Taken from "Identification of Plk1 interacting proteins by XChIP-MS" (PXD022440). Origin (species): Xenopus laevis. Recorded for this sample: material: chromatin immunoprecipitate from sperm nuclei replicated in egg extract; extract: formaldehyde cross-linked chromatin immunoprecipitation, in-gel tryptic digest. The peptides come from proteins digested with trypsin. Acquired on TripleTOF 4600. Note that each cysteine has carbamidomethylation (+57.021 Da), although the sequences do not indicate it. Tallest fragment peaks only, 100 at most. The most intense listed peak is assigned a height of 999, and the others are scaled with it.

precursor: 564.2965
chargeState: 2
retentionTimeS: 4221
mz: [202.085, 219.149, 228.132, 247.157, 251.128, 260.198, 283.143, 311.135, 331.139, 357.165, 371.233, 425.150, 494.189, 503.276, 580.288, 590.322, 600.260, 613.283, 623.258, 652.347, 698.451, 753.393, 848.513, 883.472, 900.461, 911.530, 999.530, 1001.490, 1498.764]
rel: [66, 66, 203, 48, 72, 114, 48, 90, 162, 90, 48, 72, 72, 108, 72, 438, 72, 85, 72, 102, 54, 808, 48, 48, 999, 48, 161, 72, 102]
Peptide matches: {"GAVFYSNELK": 0.99}
Modifications: none
Formula: C52H78N12O16
Calculated monoisotopic mass: 1126.5659 Da
Explained intensity: 68%
Assignments:
- 202.085: int. SN
- 228.132: b3
- 260.198: y2
- 371.233: y3-18
- 494.189: int. YSNE
- 503.276: y4
- 590.322: y5
- 753.393: y6
- 900.461: y7
- 999.530: y8